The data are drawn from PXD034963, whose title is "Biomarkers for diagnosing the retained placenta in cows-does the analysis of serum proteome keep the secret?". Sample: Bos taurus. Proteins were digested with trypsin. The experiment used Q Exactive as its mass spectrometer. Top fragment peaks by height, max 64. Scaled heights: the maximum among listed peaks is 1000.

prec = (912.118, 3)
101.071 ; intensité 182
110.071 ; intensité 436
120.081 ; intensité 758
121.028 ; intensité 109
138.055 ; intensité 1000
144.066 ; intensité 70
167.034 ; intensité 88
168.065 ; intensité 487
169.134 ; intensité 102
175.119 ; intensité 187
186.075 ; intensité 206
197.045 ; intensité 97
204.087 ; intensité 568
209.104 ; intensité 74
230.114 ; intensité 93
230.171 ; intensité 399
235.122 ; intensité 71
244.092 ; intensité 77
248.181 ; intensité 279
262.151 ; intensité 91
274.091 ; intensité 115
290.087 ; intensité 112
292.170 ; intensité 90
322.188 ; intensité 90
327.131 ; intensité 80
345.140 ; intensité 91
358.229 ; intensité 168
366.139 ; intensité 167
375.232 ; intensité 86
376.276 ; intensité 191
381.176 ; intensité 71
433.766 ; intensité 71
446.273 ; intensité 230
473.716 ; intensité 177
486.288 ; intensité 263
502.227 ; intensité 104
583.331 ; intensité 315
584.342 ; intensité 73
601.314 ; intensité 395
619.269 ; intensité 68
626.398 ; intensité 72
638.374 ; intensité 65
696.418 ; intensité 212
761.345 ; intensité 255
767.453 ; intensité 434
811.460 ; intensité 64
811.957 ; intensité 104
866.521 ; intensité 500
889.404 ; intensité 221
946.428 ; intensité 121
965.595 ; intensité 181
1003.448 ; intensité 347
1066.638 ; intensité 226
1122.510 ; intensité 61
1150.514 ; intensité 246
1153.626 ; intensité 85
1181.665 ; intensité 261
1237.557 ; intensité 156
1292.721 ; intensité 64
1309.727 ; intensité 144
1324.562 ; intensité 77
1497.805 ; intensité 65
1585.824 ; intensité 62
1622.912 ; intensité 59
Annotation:
101.071	immonium Q
110.071	immonium H
120.081	immonium F
175.119	y1
209.104	internal HA
230.114	internal TQ
230.171	intact tag
244.092	internal QN[Deamidated]
262.151	y2
292.170	y5^2
322.188	internal ALH
327.131	internal TQD-H2O
345.140	internal TQD
358.229	b1
375.232	y3
433.766	y8^2
446.273	y4
486.288	b2
583.331	y5
601.314	b3
696.418	y6
761.345	b4
767.453	y7
866.521	y8
889.404	b5
946.428	b6
965.595	y9
1003.448	b7
1066.638	y10
1150.514	b8
1181.665	y11
1237.557	b9
1309.727	y12
1497.805	y14
Ranked matches:
1. [TMT6plex]-QQN[Deamidated]C[Carbamidomethyl]QGGFSSTQDTVVALHALSR (high, 99%)
Modified residues: a TMT 6/10/11-plex tag on the N-terminus, deamidation on N3 and carbamidomethylation on C4; Chemical formula: C111[13C]4H185N34[15N]O40S; Monoisotopic mass: 2733.3343 Da; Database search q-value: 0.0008; Protein: Alpha-2-macroglobulin (A2M, Q7SIH1); Position in protein: 1278-1300; Precursor neutral mass: 2733.332 Da; Order not fixed by the main ion series: S10-T11